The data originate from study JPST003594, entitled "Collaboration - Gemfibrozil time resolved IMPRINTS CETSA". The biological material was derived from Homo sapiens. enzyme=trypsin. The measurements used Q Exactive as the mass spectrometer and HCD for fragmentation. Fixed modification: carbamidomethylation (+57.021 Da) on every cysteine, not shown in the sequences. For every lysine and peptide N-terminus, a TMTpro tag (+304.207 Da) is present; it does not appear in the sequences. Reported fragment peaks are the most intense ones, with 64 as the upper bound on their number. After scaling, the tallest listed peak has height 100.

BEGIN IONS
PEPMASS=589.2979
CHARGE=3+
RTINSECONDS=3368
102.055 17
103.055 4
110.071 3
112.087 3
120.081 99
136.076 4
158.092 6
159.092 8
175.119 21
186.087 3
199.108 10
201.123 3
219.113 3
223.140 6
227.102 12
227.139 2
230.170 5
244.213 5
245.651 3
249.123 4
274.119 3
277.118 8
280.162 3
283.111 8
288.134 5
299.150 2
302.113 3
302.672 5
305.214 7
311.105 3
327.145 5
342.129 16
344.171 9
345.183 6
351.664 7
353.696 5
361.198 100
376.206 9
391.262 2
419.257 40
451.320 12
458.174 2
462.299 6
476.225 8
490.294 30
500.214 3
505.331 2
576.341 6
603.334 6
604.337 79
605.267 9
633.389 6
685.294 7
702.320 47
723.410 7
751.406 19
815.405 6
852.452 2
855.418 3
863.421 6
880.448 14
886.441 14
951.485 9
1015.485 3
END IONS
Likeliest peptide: NANFEALPEDWR, probability 99%
Formula: C73[13C]7H117N19[15N]2O24 | Precursor error: -2.1 ppm | Backbone bonds with an ion: 11 of 11 | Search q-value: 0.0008 | Source protein: Formin-binding protein 4 (FNBP4, Q8N3X1) | Protein positions: 994-1005 | Protein's organism: Homo sapiens | Observed mass: 1764.872 Da
Assigned peaks: y1 +R (175.12), y2 +W (361.20), y3 +D (476.23), y4 +E (605.27), y5 +P (702.32), y5++ (351.66), y6 +L (815.41), y7 +A (886.44), y8 +E (1015.49), b1 +N (419.26), b2 +A (490.29), b3 +N (604.34), b4 +F (751.41), b5 +E (880.45), b6 +A (951.49), y1-NH3 (158.09), y2-NH3 (344.17), y5-NH3 (685.29), b5-NH3 (863.42), a1 (391.26), a2 (462.30), a3 (576.34), a4 (723.41), a5 (852.45), internal AN (186.09), internal PE-CO (199.11), internal PE (227.10), internal FE-CO (249.12), internal DW-CO (274.12), internal FE (277.12), internal DW (302.11), internal PED (342.13), Imm-E (102.06), Imm-R-NH3 (112.09), Imm-F (120.08), Imm-W (159.09), tag ion (305.21)